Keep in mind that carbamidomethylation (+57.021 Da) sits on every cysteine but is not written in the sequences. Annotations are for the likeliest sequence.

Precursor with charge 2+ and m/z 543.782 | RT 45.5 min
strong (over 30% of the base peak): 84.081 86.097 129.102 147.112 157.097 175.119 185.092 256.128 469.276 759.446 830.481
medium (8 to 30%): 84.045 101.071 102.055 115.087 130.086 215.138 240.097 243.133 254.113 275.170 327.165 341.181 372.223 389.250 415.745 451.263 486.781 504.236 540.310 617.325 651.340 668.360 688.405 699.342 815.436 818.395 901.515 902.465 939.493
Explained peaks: 147.112 [y1]; 275.170 [y2]; 372.223 [y3]; 469.276 [y4]; 540.310 [y5]; 815.436 [y7]; 902.465 [y8]; 185.092 [b2]; 129.102 [y1-18]; 130.086 [y1-17]; 451.263 [y4-18]; 651.340 [y6-17]; 254.113 [b3-18]; 157.097 [a2]; 84.045 [Q-17 immonium]; 84.081 [K-17 immonium]; 101.071 [Q immonium]
ID: SPSFQAPPQK [secure]
Chemical formula: C49H75N13O15
Intensity explained: 56%
Neutral mass: 1085.549 Da
Stretches of unproven order: S1-P2, F4-Q5

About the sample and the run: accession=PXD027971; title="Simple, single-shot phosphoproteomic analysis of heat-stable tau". Species in the dataset: Macaca mulatta and Rattus norvegicus. Sample details: material: dorsolateral prefrontal cortex; time: 19.5 years of age; age group: aged, low tau phosphorylation; extract: heat-stable fraction, total lysate (unenriched). The protease used was trypsin. Data were collected on Q Exactive.